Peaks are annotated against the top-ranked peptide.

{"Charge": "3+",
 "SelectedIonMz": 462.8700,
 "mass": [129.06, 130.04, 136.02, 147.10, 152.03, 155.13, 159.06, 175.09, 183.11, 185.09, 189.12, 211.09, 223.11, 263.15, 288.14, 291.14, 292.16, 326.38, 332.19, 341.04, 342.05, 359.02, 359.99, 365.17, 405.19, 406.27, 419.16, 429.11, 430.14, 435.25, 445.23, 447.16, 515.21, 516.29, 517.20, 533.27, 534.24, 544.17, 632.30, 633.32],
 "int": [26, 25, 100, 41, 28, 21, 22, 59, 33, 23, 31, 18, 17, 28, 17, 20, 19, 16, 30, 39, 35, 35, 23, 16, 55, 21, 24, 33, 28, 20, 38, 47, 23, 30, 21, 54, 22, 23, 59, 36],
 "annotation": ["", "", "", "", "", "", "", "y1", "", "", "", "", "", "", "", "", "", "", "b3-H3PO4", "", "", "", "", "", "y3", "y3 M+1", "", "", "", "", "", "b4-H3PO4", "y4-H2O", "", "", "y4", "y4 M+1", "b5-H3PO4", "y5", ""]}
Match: S[Phospho]FDDPIVQTER
Conf.: very high
Mods: phosphorylation on S1
Calculated mass: 1385.5864 Da
Explained intensity: 31%
Source protein: Heat shock 70 kDa protein 4L (Hspa4l, P48722)
Residues: 74-84
Observed mass: 1385.588 Da

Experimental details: Source organism: Mus musculus. Analysis was carried out on Orbitrap Fusion Lumos. Fragment masses are of low resolution, good to about 0.5 m/z.